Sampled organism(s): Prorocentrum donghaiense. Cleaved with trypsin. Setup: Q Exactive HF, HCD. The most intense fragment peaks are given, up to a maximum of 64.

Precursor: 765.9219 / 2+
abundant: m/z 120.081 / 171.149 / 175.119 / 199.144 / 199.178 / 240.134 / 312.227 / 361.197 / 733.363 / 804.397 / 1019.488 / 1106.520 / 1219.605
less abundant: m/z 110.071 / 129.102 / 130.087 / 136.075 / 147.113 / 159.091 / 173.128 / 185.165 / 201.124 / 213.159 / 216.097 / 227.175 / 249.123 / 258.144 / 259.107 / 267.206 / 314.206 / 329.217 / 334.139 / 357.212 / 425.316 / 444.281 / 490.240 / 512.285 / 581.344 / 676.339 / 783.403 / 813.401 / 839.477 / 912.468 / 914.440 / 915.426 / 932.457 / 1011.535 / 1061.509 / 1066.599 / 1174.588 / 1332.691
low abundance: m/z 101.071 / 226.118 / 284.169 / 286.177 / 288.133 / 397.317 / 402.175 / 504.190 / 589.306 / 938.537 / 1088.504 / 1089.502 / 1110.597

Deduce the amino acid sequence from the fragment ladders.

The neutral mass is 1529.829 Da for the 2+ precursor at m/z 765.9219.

y series, read from the C-terminus, starting from water plus a proton (19.018):
y1 175.119: +156.101 = R
y2 361.197: +186.078 = W
y3 490.240: +129.043 = E
y4 589.306: +99.066 = V
y5 676.339: +87.033 = S
y6 733.363: +57.024 = G
y7 804.397: +71.034 = A
y8 932.457: +128.060 = Q
y9 1019.488: +87.031 = S
y10 1106.520: +87.032 = S
y11 1219.605: +113.085 = L/I
y12 1332.691: +113.086 = L/I
Mass difference, last y ion to MH+: 198.15 = tentatively V + V

The b series is read from the N-terminus and starts from a proton (1.007):
b2 199.144: +198.137 = tentatively V + V
b3 312.227: +113.083 = L/I
b4 425.316: +113.089 = L/I

From these steps alone: <gap 198.137>LLSSQAGSVEWR. L is written for L/I.

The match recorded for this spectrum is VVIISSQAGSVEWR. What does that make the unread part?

198.137 Da is VV, whose residues add up to 198.137.
Total: 1529.820 Da calculated, 1529.829 Da from the precursor.

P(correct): 90%
Fragment matches:
b2 199.144
y10 1106.520
b3 312.227
a2 171.149
y6 733.363
y11 1219.605
y9 1019.488
y7 804.397
int(II-CO) 199.178
y1 175.119
y2 361.197
y12 1332.691
int(VI-CO) 185.165
y8 932.457
int(VI) 213.159
int(II) 227.175
y3 490.240
int(IS) 201.124
y8-H2O 914.440
y8-NH3 915.426
int(SQ) 216.097
y5 676.339
int(IS-CO) 173.128
int(IIS) 314.206
Imm-W 159.091
b4 425.316
y10-NH3 1089.502
y4 589.306
a4 397.317
Imm-Q 101.071
y10-H2O 1088.504